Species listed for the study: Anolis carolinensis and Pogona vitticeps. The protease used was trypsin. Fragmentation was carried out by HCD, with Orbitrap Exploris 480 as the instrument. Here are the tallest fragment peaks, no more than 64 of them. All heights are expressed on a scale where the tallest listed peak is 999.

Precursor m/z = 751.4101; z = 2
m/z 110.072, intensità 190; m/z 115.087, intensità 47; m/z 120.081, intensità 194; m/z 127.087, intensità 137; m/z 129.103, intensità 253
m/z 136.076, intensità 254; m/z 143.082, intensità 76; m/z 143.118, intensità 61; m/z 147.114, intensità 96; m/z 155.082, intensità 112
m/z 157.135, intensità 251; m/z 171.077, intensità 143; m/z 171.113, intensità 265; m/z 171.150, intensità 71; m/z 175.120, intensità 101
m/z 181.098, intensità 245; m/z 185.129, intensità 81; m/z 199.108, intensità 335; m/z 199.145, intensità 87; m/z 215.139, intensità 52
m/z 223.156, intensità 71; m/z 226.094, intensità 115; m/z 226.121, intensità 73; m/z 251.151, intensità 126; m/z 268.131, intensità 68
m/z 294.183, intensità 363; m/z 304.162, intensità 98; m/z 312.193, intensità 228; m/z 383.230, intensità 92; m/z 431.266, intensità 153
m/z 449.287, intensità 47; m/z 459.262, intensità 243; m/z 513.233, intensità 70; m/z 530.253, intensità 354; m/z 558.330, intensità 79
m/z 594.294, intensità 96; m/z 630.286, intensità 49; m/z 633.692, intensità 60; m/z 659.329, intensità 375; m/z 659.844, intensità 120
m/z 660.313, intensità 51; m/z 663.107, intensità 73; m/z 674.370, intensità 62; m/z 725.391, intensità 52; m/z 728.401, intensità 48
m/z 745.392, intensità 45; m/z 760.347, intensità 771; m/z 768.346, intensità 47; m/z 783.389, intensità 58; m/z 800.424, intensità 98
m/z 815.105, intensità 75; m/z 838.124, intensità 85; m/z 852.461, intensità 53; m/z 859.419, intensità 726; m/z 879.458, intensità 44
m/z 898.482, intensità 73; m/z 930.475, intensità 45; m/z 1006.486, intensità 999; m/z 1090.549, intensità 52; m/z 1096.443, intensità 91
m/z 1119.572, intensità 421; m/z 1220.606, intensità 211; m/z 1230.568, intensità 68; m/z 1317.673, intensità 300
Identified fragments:
175.120  y1 +R
304.162  y2 +E
530.253  y4 +PE
760.347  y6 +TE
859.419  y7 +V
1006.486  y8 +F
1119.572  y9 +L
1220.606  y10 +T
1317.673  y11 +P
185.129  b2 +AI
383.230  b4 +PT
513.233  y4-17
157.135  a2
171.113  int. PT-28
181.098  int. PT-18
199.108  int. PT
215.139  int. TL
294.183  int. IPT-18
312.193  int. IPT
459.262  int. PTLF
558.330  int. PTLFV
120.081  Imm-F
Interpretation: AIPTLFVTEPEER, probability 90%
Mods: none
Theoretical neutral mass: 1500.7824 Da
Error: +15.5 ppm
Bonds covered: 9 of 12
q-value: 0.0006
Protein: Obscurin isoform X5 (OBSCN, A0ABM5GMQ0)
Organism: Pogona vitticeps
Order taken from the database: A1-I2, T8-E9, P10-E11